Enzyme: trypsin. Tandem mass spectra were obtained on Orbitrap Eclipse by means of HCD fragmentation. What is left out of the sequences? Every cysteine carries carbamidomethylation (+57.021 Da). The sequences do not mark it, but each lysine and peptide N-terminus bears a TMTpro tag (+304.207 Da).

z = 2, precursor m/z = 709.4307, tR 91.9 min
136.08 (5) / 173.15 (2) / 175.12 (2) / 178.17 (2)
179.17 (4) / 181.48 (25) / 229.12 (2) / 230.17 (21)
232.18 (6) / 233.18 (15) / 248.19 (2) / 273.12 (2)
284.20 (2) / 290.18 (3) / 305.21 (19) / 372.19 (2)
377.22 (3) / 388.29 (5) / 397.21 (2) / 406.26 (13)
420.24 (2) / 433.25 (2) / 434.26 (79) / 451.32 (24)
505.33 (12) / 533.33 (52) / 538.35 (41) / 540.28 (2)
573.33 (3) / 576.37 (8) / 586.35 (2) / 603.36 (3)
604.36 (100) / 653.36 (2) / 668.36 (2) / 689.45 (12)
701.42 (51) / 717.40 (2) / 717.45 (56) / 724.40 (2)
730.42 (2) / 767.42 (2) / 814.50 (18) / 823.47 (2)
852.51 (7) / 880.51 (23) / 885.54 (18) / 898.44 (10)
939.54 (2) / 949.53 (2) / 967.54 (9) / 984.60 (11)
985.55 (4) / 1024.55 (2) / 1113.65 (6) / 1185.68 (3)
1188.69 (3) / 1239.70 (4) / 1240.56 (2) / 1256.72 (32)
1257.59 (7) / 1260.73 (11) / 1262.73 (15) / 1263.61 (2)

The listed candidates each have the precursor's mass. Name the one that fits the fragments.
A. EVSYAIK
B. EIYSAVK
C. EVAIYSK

EVAIYSK, listed as C.

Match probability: 0.99
Matched peaks: 136.08 immonium Y, 284.20 int. VAI, 305.21 intact tag, 406.26 a(1), 434.26 b(1), 451.32 y(1), 505.33 a(2), 533.33 b(2), 538.35 y(2), 576.37 a(3), 586.35 b(3)-H2O, 604.36 b(3), 689.45 a(4), 701.42 y(3), 717.45 b(4), 814.50 y(4), 852.51 a(5), 880.51 b(5), 885.54 y(5), 939.54 a(6), 949.53 b(6)-H2O, 967.54 b(6), 984.60 y(6)